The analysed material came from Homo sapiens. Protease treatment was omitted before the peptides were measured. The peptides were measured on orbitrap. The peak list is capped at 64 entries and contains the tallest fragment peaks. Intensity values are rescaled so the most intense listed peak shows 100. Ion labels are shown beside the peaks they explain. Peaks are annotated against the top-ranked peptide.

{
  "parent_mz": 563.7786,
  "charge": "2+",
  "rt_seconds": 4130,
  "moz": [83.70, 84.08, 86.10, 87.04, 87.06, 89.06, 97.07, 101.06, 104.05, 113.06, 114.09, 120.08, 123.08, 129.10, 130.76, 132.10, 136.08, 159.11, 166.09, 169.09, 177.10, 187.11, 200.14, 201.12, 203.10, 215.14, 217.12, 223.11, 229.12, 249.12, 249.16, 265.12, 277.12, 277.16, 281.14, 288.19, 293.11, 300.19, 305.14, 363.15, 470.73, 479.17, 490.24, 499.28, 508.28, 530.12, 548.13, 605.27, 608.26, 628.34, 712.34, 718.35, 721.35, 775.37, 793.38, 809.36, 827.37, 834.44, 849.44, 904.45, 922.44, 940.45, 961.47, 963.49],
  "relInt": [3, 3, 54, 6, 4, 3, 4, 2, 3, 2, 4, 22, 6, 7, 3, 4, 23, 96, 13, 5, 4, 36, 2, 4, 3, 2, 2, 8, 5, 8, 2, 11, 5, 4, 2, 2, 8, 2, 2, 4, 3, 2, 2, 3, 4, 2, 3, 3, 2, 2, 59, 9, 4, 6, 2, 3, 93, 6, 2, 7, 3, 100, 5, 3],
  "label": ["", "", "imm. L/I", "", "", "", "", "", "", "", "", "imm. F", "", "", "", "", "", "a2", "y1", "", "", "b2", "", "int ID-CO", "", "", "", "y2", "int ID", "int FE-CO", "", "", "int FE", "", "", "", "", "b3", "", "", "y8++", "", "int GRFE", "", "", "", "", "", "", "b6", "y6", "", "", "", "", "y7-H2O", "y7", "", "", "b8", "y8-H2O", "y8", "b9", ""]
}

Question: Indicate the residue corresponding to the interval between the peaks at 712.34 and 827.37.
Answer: The gap is 115.03, which matches aspartate (D), residue mass 115.03.

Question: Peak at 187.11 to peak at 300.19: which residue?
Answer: Gap of 113.08 observed, consistent with residue mass 113.08 for leucine or isoleucine (L/I).

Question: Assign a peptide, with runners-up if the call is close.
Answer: SVIDGRFEGF
Probability: 0.99
Alternative assignments: none

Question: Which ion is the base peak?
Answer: m/z 940.45: y8, the last 8 residues (IDGRFEGF), charge 1+.

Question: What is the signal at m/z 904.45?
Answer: You are looking at b8 at m/z 904.45, which corresponds to the first 8 residues (SVIDGRFE), charge 1+.